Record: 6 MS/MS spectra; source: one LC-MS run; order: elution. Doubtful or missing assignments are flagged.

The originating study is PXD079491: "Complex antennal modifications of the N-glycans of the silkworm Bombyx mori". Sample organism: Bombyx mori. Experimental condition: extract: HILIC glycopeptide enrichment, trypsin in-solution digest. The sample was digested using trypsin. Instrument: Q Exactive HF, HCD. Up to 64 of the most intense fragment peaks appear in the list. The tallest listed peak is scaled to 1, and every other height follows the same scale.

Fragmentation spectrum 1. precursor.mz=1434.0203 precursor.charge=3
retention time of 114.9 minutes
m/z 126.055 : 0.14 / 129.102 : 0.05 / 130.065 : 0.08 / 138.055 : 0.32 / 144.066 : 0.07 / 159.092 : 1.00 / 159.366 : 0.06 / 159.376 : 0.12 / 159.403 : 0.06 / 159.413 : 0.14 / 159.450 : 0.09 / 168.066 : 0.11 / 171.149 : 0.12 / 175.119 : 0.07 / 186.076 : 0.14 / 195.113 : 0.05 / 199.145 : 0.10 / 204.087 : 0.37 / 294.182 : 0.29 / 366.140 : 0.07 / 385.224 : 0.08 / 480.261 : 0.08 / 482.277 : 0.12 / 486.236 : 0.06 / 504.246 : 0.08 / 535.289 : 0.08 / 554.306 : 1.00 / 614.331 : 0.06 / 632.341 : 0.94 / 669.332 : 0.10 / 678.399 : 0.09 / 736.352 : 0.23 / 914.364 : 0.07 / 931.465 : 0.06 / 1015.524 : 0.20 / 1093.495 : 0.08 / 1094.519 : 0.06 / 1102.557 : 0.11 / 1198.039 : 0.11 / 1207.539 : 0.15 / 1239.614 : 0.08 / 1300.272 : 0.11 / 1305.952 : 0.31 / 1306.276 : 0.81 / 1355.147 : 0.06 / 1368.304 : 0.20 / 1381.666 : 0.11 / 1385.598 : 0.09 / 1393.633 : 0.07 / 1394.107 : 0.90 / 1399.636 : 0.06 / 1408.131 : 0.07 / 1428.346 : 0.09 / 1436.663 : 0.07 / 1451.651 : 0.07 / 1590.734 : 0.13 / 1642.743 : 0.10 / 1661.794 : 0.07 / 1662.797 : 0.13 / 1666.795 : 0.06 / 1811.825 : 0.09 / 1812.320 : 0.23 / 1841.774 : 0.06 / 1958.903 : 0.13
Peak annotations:
ion	m/z
y4	535.289
y5 +P	632.341
y9	1015.524
y10 +S	1102.557
y11 +H	1239.614
y15	1666.795
y24(2+)	1355.147
y28(2+)	1590.734
y32(2+)	1811.825
b2 +VV	199.145
b3 +W	385.224
b4 +P	482.277
b6 +PV	678.399
y1-18	129.102
a2	171.149
prec-17(3+)	1428.346
int(PPV)	294.182
int(VWPP)	480.261
int(QPPY)	486.236
immonium W	159.092
y32(2+)+i	1812.320
Top hit: VVWPPVPETN(+0.98)GYHNPQQQSPVYDNNAQHSPSAQPPYQK (likely, 80%)

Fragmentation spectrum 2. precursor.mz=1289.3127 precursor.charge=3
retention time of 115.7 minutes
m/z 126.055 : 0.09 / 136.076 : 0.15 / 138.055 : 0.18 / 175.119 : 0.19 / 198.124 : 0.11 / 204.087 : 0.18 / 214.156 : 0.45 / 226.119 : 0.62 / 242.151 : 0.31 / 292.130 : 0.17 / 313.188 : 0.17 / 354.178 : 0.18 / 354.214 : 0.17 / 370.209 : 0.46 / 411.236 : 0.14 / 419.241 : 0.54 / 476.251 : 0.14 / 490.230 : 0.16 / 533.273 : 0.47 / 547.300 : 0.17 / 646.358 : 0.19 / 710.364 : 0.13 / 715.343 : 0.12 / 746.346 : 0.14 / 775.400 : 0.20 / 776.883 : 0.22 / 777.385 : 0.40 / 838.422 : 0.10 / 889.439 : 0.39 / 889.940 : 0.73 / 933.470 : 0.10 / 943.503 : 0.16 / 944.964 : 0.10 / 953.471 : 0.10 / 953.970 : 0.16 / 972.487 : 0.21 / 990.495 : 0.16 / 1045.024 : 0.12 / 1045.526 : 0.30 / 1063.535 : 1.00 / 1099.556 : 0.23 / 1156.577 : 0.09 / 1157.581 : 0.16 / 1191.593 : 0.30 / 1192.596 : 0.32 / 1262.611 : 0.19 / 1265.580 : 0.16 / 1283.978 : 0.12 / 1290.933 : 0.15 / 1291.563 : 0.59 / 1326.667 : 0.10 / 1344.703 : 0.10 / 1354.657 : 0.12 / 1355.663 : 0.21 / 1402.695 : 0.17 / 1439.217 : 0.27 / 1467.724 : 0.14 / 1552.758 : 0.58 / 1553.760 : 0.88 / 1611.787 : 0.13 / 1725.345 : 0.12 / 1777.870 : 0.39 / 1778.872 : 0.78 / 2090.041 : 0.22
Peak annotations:
ion	m/z
y1 +R	175.119
y3 +PF	419.241
y4 +Q	547.300
y5 +Y	710.364
y6 +Q	838.422
y8 +PQ	1063.535
y9 +Q	1191.593
y10 +Y	1354.657
y12 +PT	1552.758
y12(2+)	776.883
y14 +PQ	1777.870
y14(2+)	889.439
y15(2+) +Q	953.471
b2 +(+57.02)-AL	242.151
b3 +Q	370.209
b4 +Y	533.273
b5 +I	646.358
b6 +E	775.400
b8 +SQ	990.495
b17(2+)	1045.024
b19(2+) +PQ	1157.581
b8-18	972.487
b11-17	1326.667
a2	214.156
int(QP-28)	198.124
int(QP)	226.119
int(QY)	292.130
int(QPQ)	354.178
int(PQK)	354.214
int(TYQP)	490.230
int(PQPTYQ)	715.343
int(PQQTYQ)	746.346
immonium Y	136.076
y12(2+)+i	777.385
y14(2+)+i	889.940
y15(2+)+i	953.970
y9+i	1192.596
y12+i	1553.760
y14+i	1778.872
Top hit: (+57.02)-ALQYIESQPQKPQQTYQPQPTYQPQQYQPFR (likely, 75%)

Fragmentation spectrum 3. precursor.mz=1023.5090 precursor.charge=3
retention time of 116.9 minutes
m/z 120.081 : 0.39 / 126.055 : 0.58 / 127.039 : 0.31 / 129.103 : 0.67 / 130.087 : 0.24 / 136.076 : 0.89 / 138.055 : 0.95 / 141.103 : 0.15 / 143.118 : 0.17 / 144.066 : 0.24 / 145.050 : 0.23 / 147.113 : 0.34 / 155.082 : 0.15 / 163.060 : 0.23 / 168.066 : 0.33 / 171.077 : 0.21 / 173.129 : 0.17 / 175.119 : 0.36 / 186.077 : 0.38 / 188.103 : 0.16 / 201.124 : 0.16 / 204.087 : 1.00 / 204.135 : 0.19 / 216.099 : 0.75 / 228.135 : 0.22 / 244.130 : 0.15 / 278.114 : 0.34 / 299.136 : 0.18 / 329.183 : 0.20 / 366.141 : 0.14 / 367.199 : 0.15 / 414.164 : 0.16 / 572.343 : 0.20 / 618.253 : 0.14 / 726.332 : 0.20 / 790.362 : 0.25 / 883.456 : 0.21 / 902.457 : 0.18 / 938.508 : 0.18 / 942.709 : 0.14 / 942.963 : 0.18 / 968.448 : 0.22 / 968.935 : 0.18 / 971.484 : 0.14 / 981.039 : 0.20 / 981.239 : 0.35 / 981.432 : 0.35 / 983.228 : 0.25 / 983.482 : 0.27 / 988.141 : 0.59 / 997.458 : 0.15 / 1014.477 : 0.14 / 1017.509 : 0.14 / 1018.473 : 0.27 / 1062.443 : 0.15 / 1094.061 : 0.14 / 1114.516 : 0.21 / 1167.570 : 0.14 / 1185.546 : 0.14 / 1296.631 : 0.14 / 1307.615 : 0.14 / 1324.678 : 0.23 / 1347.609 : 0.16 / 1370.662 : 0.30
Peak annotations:
ion	m/z
y1 +K	147.113
b9	1114.516
b10 +A	1185.546
b12(2+) +HE	726.332
b13(2+) +Q	790.362
b16(2+) +LNE	968.448
y1-18	129.103
y1-17	130.087
y2-17	201.124
prec-18(3+)	1017.509
Top hit: (+57.02)-RQAEQELSDAHEQLNELSAQSASLSAAK (unlikely, 30%)

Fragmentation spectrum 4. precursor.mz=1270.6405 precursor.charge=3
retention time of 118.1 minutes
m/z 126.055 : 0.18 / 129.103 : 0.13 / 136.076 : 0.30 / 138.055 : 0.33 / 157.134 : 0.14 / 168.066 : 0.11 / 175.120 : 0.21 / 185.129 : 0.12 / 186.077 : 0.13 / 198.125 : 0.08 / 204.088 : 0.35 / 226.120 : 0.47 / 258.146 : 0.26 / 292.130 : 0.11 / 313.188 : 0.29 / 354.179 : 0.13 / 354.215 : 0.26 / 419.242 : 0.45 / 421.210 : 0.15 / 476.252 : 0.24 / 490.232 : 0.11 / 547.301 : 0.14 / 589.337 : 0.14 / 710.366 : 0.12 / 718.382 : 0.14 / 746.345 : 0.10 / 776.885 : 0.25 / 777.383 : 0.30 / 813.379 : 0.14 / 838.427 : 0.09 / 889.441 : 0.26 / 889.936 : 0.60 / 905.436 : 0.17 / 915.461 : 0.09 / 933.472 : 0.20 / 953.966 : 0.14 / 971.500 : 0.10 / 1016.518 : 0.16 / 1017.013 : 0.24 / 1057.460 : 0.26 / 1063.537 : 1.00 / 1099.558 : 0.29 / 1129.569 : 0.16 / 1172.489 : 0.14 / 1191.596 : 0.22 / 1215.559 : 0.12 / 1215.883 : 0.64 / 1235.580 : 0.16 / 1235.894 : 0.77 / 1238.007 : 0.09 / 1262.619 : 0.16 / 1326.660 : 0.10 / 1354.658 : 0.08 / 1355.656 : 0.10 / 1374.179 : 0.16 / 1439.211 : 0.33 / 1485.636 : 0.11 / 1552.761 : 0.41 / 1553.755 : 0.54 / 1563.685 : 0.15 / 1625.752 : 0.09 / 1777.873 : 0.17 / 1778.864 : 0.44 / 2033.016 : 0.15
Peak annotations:
ion	m/z
y1 +R	175.120
y3 +PF	419.242
y4 +Q	547.301
y5 +Y	710.366
y6 +Q	838.427
y8 +PQ	1063.537
y9 +Q	1191.596
y10 +Y	1354.658
y12 +PT	1552.761
y12(2+)	776.885
y14 +PQ(+0.98)	1778.864
y14(2+)	889.936
y15(2+) +Q	953.966
y21(2+)	1326.660
y23(2+) +PQ	1439.211
b2 +AL	185.129
b3 +Q	313.188
b4 +Y	476.252
b5 +I	589.337
b6 +E	718.382
b8 +SQ	933.472
b17(2+)	1016.518
b19(2+) +PQ(+0.98)	1129.569
b23(2+)	1374.179
b8-18	915.461
a2	157.134
int(QP-28)	198.125
int(QP)	226.120
int(QY)	292.130
int(QPQ)	354.179
int(PQK)	354.215
int(TYQP)	490.232
immonium Y	136.076
y12(2+)+i	777.383
b17(2+)+i	1017.013
y10+i	1355.656
y12+i	1553.755
Top hit: ALQYIESQPQKPQQTYQPQ(+0.98)PTYQPQQYQPFR (possible, 60%); alternatively ALQYIESQPQKPQQTYQ(+0.98)PQPTYQPQQYQPFR (unlikely, 20%); alternatively ALQYIESQPQKPQQ(+0.98)TYQPQPTYQPQQYQPFR (unlikely, 10%); alternatively ALQYIESQPQKPQ(+0.98)QTYQPQPTYQPQQYQPFR (unlikely, 5%)
Protein's organism: Bombyx mori

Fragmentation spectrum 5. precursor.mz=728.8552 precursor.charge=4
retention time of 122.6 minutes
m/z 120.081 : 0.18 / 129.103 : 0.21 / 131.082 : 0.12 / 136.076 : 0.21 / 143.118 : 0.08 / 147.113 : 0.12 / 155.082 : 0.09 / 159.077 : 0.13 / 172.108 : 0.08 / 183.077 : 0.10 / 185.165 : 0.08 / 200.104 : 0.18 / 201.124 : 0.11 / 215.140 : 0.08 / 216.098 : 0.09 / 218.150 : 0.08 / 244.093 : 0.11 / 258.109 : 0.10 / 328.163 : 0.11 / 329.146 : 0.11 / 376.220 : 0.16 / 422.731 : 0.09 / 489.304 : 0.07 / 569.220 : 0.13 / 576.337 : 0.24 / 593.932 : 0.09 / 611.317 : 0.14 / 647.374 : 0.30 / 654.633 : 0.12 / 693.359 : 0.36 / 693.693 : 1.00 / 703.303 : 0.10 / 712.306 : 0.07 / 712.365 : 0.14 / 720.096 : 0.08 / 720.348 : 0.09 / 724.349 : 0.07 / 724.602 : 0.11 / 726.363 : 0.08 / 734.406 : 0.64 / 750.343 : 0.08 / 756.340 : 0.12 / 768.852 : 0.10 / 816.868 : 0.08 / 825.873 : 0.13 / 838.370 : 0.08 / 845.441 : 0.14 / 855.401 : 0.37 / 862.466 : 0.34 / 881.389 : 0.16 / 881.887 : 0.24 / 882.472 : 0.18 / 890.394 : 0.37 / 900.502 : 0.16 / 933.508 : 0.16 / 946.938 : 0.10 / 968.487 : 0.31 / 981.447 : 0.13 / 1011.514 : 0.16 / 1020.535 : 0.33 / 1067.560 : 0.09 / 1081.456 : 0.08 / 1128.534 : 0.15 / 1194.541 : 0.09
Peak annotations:
ion	m/z
y1 +K	147.113
y2 +A	218.150
y4 +SA	376.220
y5 +L	489.304
y6 +S	576.337
y7 +A	647.374
y8 +S	734.406
y9 +Q	862.466
y10 +A	933.508
y11 +S	1020.535
b2 +QA	200.104
b3 +E	329.146
b12(2+)	712.306
b13(2+) +L	768.852
b14(2+) +N	825.873
b15(2+) +E	890.394
b16(2+) +L	946.938
y1-18	129.103
y2-17	201.124
y9-17	845.441
y9-18(2+)	422.731
b2-17	183.077
b5-17	569.220
b12-18(2+)	703.303
b14-18(2+)	816.868
b15-18(2+)	881.389
b15-17(2+)	881.887
b17-18(2+)	981.447
a2	172.108
prec-18(4+)	724.349
prec-17(4+)	724.602
int(SA-28)	131.082
int(SA)	159.077
int(QS)	216.098
int(NE)	244.093
int(EQ)	258.109
Top hit: QAEQELSDAH(+57.02)EQLNELSAQSASLSAAK (possible, 50%); alternatively QAEQELSD(+57.02)AHEQLNELSAQSASLSAAK (unlikely, 10%); alternatively QAEQELSDAHE(+57.02)QLNELSAQSASLSAAK (unlikely, 10%)

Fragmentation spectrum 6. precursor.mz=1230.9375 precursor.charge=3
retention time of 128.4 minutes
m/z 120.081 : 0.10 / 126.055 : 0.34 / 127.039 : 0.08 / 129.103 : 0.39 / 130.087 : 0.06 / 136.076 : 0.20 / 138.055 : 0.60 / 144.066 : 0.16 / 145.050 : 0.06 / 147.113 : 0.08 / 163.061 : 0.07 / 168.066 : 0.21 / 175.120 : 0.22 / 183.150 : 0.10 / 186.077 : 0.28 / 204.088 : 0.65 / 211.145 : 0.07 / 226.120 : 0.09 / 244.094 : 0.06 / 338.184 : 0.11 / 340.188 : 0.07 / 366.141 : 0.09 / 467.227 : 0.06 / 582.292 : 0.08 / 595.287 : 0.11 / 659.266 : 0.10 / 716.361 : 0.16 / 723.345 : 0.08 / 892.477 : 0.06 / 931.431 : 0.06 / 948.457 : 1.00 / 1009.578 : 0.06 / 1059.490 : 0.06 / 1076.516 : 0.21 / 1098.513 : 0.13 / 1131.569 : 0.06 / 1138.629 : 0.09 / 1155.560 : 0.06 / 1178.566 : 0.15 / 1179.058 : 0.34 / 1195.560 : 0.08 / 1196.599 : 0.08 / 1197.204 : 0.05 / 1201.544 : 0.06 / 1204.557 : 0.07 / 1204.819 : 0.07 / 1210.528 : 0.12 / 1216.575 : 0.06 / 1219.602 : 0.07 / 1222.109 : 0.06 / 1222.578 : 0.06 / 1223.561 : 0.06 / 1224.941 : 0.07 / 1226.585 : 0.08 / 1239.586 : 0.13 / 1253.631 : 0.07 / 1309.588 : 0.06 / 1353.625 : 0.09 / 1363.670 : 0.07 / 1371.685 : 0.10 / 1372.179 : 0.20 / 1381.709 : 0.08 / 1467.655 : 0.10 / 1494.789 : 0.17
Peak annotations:
ion	m/z
y1 +R	175.120
y2 +Y	338.184
y3 +E	467.227
y4 +Q	595.287
y5 +Q	723.345
y7 +PQ	948.457
y8 +Q	1076.516
y9 +Y	1239.586
y10 +N	1353.625
y17(2+)	1098.513
b9	1009.578
b12 +EDQ	1381.709
b13 +L	1494.789
b23(2+)	1371.685
y7-17	931.431
y8-17	1059.490
prec-17(3+)	1224.941
int(PLE)	340.188
int(PEQQV)	582.292
immonium F	120.081
immonium Y	136.076
b23(2+)+i	1372.179
Top hit: VSLKPEQQVEDQLPLEQNFNNYQPQQQEYR isolated at M+1 (probable, 85%)
Explained intensity: 38%
Protein's organism: Bombyx mori
Residues the ladder does not order: V1-V9, E10-Q12, P14-N20, P24-Q25